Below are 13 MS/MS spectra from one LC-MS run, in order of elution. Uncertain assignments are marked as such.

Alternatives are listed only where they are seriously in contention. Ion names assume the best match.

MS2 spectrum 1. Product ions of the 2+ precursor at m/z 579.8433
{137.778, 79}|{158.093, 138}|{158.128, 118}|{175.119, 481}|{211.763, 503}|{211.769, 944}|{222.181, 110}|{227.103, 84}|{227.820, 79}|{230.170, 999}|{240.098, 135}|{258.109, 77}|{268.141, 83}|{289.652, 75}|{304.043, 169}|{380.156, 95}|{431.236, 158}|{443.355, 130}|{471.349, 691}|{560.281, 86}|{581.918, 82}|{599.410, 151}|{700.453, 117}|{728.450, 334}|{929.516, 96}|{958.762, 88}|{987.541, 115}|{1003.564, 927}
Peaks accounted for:
175.119 y(1)
431.236 y(3)
560.281 y(4)
471.349 b(2)
599.410 b(3)
728.450 b(4)
158.093 y(1)-NH3
443.355 a(2)
700.453 a(4)
230.170 intact tag
Putative peptide: K[TMT6plex]LQEQQR (outside chance, 35%)
Precursor neutral mass: 1157.672 Da

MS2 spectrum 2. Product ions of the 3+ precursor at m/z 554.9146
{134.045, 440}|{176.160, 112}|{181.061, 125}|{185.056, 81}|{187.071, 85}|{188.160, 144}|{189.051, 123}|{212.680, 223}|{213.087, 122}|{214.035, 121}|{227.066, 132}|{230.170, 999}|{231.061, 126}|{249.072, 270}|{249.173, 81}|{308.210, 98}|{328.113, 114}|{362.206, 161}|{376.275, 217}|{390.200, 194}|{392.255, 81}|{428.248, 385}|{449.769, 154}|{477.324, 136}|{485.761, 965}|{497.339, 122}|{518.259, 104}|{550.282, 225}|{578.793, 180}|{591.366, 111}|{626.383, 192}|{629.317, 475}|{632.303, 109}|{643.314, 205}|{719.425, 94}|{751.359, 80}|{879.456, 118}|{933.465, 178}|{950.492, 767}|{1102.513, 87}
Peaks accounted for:
134.045 y(1)
249.072 y(2)
428.248 b(5)++
485.761 b(6)++
550.282 b(7)++
578.793 b(8)++
643.314 b(9)++
231.061 y(2)-H2O
497.339 b(2)-NH3
249.173 b(2)-NH3++
626.383 b(3)-NH3
328.113 internal PDD
230.170 intact tag
Putative peptide: [TMT6plex]-KREPDDEGEEDD (probable, 95%)
Precursor error: +0.0 ppm; Bonds covered: 7 of 11; Precursor neutral mass: 1661.722 Da

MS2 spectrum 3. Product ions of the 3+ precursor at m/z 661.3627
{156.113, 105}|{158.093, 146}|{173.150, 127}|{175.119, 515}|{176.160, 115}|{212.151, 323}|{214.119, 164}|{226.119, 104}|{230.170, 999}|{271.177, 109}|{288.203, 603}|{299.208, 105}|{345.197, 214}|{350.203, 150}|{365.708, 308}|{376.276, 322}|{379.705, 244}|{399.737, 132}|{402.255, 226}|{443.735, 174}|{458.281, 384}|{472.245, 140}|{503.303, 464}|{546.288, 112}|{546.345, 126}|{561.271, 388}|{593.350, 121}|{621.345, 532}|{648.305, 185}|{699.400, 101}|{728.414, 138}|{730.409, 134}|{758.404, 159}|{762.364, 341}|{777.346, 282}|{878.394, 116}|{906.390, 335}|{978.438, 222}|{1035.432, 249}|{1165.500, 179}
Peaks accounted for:
376.276 y(1)
699.400 y(3)
350.203 y(3)++
399.737 y(4)++
402.255 b(2)
503.303 b(3)
728.414 b(5)
230.170 intact tag
Putative peptide: [TMT6plex]-TATPQQAQEVH[Carbamidomethyl]EK[TMT6plex] (favoured, 75%)
Precursor neutral mass: 1981.066 Da

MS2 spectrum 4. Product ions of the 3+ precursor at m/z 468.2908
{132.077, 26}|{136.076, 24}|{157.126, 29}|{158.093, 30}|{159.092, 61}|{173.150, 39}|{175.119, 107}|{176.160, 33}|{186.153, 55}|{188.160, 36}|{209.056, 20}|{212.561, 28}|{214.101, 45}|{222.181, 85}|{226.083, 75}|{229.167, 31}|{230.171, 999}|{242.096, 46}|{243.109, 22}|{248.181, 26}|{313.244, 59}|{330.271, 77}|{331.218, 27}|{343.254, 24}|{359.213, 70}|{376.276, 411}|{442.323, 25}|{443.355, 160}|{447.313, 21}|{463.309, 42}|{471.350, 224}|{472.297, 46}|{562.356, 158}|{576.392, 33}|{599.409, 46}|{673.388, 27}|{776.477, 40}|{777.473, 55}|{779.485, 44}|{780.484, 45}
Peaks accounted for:
376.276 y(1)
562.356 y(2)
471.350 b(2)
599.409 b(3)
673.388 y(3)-NH3
330.271 a(1)
443.355 a(2)
159.092 immonium W
230.171 intact tag
Putative peptide: K[TMT6plex]IQNQWK[TMT6plex] (uncertain, 55%)
Precursor neutral mass: 1401.851 Da

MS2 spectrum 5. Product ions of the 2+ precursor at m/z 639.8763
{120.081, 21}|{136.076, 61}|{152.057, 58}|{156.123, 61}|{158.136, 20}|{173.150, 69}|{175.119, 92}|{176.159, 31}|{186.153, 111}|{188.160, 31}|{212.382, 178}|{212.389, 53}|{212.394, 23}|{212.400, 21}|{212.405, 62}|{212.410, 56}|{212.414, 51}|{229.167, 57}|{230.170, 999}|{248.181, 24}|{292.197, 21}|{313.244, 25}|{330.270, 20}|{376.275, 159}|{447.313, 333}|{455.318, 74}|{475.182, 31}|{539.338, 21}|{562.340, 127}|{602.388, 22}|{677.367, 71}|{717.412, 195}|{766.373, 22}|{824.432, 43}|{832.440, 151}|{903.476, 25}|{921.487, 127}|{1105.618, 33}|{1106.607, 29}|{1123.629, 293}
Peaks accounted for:
376.275 y(1)
447.313 y(2)
562.340 y(3)
677.367 y(4)
824.432 y(5)
921.487 y(6)
455.318 b(2)
602.388 b(3)
717.412 b(4)
832.440 b(5)
903.476 b(6)
330.270 a(1)
475.182 internal PFDD
120.081 immonium F
230.170 intact tag
Putative peptide: K[TMT6plex]PFDDAK[TMT6plex] (probable, 85%) or [TMT6plex]-KPFDDAK[TMT6plex] (outside chance, 5%)
The site of the modification is ambiguous.
Precursor error: -0.4 ppm; Bonds covered: 6 of 6; Precursor neutral mass: 1277.738 Da

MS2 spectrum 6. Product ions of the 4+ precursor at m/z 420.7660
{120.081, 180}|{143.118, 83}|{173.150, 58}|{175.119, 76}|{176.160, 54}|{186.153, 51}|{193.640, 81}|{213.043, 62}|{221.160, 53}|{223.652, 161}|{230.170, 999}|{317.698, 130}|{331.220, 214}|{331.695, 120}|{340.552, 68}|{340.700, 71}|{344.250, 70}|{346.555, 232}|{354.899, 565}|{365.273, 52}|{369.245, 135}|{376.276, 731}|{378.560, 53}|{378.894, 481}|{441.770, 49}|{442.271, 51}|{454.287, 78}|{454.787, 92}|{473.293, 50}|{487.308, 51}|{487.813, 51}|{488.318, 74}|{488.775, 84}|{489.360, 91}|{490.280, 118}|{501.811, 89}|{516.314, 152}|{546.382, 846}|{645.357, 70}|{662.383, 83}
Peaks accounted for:
376.276 y(1)
489.360 y(2)
546.382 y(3)
193.640 b(1)++
662.383 b(3)
331.695 b(3)++
340.552 b(4)+++
378.894 b(5)+++
516.314 b(2)-NH3
645.357 b(3)-NH3
501.811 b(4)-NH3++
473.293 internal K[TMT6plex]N[Deamidated]
487.308 internal EK[TMT6plex]
120.081 immonium F
230.170 intact tag
Putative peptide: [TMT6plex]-RFEK[TMT6plex]N[Deamidated]GIK[TMT6plex] (secure, 99%)
Precursor error: +0.6 ppm; Bonds covered: 6 of 7; Precursor neutral mass: 1679.035 Da

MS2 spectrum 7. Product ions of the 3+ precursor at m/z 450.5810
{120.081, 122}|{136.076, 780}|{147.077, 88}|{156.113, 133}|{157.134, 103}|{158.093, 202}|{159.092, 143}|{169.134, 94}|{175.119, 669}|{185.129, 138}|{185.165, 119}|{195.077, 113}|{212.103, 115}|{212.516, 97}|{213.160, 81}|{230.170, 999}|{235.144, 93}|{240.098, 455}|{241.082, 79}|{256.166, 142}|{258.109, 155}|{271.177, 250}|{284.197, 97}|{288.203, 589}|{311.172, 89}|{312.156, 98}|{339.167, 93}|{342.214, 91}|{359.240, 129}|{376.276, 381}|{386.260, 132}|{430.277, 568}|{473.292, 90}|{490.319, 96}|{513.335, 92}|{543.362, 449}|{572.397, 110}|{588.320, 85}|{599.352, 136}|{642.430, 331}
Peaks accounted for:
175.119 y(1)
288.203 y(2)
599.352 y(5)
588.320 b(8)++
158.093 y(1)-NH3
271.177 y(2)-NH3
312.156 internal DPV
136.076 immonium Y
230.170 intact tag
Putative peptide: YK[TMT6plex]DDPVDLR (uncertain, 40%)
Precursor neutral mass: 1348.721 Da

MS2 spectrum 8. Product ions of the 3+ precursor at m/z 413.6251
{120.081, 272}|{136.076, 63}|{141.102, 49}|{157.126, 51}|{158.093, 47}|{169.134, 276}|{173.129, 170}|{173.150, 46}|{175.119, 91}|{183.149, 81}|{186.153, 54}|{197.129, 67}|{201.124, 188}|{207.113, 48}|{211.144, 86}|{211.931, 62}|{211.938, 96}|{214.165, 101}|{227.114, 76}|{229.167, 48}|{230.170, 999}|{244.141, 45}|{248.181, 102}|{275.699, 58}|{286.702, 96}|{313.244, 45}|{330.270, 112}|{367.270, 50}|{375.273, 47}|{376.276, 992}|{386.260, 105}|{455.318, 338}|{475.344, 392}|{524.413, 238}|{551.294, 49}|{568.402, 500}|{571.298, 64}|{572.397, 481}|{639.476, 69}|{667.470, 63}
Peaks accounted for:
376.276 y(1)
475.344 y(2)
572.397 y(3)
286.702 y(3)++
455.318 b(2)
568.402 b(3)
667.470 b(4)
275.699 b(3)-H2O++
330.270 a(1)
639.476 a(4)
169.134 internal VP-CO
183.149 internal PL-CO
197.129 internal VP
211.144 internal PL
230.170 intact tag
Putative peptide: K[TMT6plex]PLVPVK[TMT6plex] (favoured, 75%)
Precursor neutral mass: 1237.853 Da

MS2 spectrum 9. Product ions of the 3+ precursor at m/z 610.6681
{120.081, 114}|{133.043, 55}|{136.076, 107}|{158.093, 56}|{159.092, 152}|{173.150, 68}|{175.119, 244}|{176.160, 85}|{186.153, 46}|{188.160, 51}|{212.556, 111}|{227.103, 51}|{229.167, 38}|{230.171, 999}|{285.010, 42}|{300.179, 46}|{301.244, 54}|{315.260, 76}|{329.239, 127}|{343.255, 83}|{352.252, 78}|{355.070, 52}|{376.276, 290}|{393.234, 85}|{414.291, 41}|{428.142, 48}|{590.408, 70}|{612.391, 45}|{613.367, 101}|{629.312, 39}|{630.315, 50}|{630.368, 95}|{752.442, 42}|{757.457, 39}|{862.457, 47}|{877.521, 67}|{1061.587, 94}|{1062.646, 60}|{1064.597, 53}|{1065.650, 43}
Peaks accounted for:
175.119 y(1)
613.367 y(5)
329.239 b(1)
158.093 y(1)-NH3
752.442 y(6)-NH3
301.244 a(1)
120.081 immonium F
133.043 immonium C(cam)
159.092 immonium W
230.171 intact tag
Putative peptide: [TMT6plex]-VWC[Carbamidomethyl]TFHRPELVR picked at isotope +1 (favoured, 75%)
Precursor neutral mass: 1828.982 Da (M+1 peak)

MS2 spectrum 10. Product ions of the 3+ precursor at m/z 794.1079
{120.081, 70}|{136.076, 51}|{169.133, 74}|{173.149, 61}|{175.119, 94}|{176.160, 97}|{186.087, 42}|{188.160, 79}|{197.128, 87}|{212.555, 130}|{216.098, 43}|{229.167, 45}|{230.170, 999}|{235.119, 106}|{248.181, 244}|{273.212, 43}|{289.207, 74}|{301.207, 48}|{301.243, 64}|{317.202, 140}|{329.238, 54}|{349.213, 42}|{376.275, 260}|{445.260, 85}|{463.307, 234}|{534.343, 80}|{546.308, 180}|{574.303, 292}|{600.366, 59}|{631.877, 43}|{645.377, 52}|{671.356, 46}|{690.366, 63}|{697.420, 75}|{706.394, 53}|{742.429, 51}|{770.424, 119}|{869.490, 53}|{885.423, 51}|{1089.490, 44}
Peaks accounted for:
376.275 y(1)
463.307 y(2)
534.343 y(3)
706.394 y(5)
631.877 y(8)++
317.202 b(1)
690.366 b(4)
289.207 a(1)
120.081 immonium F
230.170 intact tag
Putative peptide: [TMT6plex]-SPFEVNVDK[TMT6plex]AQGDASK[TMT6plex] picked at isotope +1 (probable, 85%) or [TMT6plex]-SPFEVN[Deamidated]VDK[TMT6plex]AQGDASK[TMT6plex] (outside chance, 5%)
The extra dalton could be deamidation or an isotope peak.
Bonds covered: 7 of 15; Precursor neutral mass: 2379.302 Da (M+1 peak)

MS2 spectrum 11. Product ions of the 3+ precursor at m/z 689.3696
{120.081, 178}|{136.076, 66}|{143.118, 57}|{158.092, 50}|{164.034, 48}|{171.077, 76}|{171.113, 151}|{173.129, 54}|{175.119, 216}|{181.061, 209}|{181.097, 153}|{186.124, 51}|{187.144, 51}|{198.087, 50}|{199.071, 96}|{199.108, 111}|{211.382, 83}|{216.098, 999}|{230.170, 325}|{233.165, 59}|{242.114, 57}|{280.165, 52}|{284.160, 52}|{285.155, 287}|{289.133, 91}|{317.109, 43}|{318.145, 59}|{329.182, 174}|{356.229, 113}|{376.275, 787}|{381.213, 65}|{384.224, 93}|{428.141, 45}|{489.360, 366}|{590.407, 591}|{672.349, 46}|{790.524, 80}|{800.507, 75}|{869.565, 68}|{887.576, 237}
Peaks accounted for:
376.275 y(1)
489.360 y(2)
590.407 y(3)
790.524 y(5)
887.576 y(6)
216.098 b(2)
329.182 b(3)
869.565 y(6)-H2O
198.087 b(2)-H2O
199.071 b(2)-NH3
171.113 internal PT-CO
181.097 internal PT-H2O
199.108 internal PT
317.109 internal SDN
120.081 immonium F
230.170 intact tag
Putative peptide: SQIFSTASDNQPTVTIK[TMT6plex] (probable, 90%)
Precursor error: -1.2 ppm; Bonds covered: 7 of 16; Precursor neutral mass: 2065.087 Da

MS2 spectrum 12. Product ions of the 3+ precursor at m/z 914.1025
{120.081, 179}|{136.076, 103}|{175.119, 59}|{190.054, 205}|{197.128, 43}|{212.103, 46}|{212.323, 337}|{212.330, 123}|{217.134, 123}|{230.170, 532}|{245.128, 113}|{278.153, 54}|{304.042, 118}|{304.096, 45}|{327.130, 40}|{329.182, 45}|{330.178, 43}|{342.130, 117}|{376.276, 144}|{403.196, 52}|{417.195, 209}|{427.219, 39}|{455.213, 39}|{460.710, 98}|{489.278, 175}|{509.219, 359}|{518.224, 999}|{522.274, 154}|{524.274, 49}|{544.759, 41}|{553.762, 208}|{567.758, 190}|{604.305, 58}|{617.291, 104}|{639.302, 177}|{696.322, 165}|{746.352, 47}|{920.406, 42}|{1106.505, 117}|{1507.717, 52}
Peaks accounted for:
175.119 y(1)
489.278 y(4)
604.305 y(5)
1106.505 y(10)
553.762 y(10)++
524.274 b(2)
639.302 b(3)
696.322 b(4)
417.195 b(5)++
920.406 b(6)
460.710 b(6)++
518.224 b(7)++
567.758 b(8)++
617.291 b(9)++
509.219 b(7)-H2O++
304.096 internal MN[Deamidated]G
136.076 immonium Y
230.170 intact tag
Putative peptide: [TMT6plex]-YMN[Deamidated]GHSDVVMGLVSVNSDDLNSR picked at isotope +1 (uncertain, 60%)
Precursor neutral mass: 2739.286 Da (M+1 peak)

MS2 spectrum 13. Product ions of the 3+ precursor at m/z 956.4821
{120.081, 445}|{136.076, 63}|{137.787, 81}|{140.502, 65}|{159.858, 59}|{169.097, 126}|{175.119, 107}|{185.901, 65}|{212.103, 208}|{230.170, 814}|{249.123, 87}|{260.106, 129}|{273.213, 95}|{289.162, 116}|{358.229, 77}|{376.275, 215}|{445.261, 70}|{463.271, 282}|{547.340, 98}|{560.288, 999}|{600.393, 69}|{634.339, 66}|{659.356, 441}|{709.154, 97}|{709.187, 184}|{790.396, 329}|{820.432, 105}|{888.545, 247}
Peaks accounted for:
175.119 y(1)
289.162 y(2)
888.545 y(5)
358.229 b(2)
445.261 b(3)
560.288 b(4)
659.356 b(5)
790.396 b(6)
273.213 a(1)
249.123 internal TF
260.106 internal MQ
600.393 internal K[TMT6plex]LE
120.081 immonium F
136.076 immonium Y
230.170 intact tag
Putative peptide: [TMT6plex]-AGSN[Deamidated]VMQTFTFYASEDK[TMT6plex]LENR (probable, 90%)
Precursor error: +1.1 ppm; Bonds covered: 8 of 20; Precursor neutral mass: 2866.424 Da

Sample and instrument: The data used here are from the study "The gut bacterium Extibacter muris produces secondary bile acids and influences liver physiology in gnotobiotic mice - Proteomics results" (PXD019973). The sample was sourced from Mus musculus. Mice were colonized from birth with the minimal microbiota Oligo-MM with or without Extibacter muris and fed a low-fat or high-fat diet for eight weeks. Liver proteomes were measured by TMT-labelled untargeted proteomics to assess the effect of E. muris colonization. The sample: material: liver. Peptides were generated by digestion with trypsin. MS/MS acquired on Q Exactive HF.